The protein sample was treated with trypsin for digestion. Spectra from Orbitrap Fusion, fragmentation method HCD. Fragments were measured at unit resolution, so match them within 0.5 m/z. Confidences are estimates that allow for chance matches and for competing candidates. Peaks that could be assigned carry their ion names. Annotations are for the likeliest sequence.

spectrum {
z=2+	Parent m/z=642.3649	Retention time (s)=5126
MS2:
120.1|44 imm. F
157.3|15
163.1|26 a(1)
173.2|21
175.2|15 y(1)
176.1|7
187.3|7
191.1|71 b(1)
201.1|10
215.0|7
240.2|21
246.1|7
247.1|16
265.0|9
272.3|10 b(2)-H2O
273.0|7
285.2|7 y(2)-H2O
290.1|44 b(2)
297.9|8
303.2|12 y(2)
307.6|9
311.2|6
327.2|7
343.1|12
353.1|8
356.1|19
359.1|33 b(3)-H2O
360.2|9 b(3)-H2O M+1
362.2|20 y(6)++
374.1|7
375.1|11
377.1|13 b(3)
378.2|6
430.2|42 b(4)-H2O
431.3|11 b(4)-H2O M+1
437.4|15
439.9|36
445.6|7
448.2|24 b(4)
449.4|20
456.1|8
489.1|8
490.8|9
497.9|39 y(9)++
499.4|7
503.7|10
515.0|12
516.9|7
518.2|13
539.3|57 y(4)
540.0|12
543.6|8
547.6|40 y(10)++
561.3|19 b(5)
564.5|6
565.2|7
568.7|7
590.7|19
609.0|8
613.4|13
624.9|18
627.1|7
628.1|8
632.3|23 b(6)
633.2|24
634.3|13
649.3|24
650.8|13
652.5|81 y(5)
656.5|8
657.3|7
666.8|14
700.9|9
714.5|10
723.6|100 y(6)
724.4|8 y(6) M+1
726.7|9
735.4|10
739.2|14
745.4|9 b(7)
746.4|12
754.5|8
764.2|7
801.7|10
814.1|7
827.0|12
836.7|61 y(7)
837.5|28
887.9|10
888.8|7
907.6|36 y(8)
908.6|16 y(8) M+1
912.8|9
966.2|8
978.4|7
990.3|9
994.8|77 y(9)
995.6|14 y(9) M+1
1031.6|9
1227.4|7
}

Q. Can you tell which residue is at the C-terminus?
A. R, arginine.

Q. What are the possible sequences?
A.
1. [+43.0058]-FVSALALVHQR (85%)

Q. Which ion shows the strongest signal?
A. Identity of m/z 723.6: y(6) - the last 6 residues (ALVHQR), charge 1+.

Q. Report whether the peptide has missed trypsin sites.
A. None were missed.